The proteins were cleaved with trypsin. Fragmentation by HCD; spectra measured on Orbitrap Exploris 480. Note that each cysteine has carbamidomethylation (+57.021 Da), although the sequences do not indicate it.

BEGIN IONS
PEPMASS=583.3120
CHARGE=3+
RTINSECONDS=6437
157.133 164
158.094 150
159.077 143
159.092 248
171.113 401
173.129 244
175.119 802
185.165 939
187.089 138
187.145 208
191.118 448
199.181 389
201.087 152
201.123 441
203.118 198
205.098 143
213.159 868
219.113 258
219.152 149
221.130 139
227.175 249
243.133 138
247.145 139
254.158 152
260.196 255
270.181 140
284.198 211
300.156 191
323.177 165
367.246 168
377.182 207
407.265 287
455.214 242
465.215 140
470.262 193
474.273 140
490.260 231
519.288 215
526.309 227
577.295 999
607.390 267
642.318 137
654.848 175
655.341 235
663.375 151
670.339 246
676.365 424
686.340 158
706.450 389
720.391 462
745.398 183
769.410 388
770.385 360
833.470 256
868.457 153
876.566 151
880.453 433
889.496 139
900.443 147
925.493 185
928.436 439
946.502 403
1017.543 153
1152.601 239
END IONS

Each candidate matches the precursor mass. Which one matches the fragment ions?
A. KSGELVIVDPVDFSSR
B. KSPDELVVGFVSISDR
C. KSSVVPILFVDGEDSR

Result: B, KSPDELVVGFVSISDR. The matched b and y ions number 1 for A, 9 for B and 2 for C.

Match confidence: confident
Peak labels: 175.119: y1+, 377.182: y3+, 490.260: y4+, 577.295: y5+, 676.365: y6+, 880.453: y8+, 670.339: b6+, 769.410: b7+, 925.493: b9+, 158.094: y1-NH3+, 455.214: int(PDEL)
Another precursor seems to contribute: RPLCQDTGIVTVFLK, 3+, precursor 582.99. Ions: 260.196: y2+, 367.246: b3+, 407.265: y3+, 706.450: y6+, 928.436: b8+